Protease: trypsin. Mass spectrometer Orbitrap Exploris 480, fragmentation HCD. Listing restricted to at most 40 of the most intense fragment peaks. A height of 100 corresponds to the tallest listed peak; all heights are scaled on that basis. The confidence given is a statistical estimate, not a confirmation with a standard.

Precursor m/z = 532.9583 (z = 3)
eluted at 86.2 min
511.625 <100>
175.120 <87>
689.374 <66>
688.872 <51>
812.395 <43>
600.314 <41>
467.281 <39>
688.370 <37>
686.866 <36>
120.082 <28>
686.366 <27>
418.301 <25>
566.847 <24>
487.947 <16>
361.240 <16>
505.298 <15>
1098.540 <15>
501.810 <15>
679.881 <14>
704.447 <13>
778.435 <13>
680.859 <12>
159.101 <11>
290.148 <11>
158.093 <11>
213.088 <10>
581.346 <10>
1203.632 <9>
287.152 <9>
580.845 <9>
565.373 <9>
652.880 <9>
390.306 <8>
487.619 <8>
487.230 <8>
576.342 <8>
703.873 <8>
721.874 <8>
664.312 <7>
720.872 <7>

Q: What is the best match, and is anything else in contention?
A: {"(+304.21)-LFRPDLNM(+15.99)DR": "99%"}

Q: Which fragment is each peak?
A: 175.120 y1; 290.148 y2; 664.312 y5; 418.301 b1; 565.373 b2; 361.240 b3^2+; 467.281 b5^2+; 580.845 b7^2+; 158.093 y1-NH3; 487.230 y4-CH4SO; 600.314 y5-CH4SO; 812.395 y7-CH4SO; 704.447 b3-NH3; 390.306 a1; 511.625 parent-CH4SO^3+; 120.082 imm F; 581.346 b7^2+ M+1

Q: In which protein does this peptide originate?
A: Branched-chain-amino-acid aminotransferase, cytosolic (Bcat1, P24288), residues 110 to 119.

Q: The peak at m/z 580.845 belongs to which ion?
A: At m/z 580.845 the ion is b7^2+, which denotes the first 7 residues (LFRPDLN), charge 2+.

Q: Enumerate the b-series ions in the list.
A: b1, b2, b3, b5 and b7.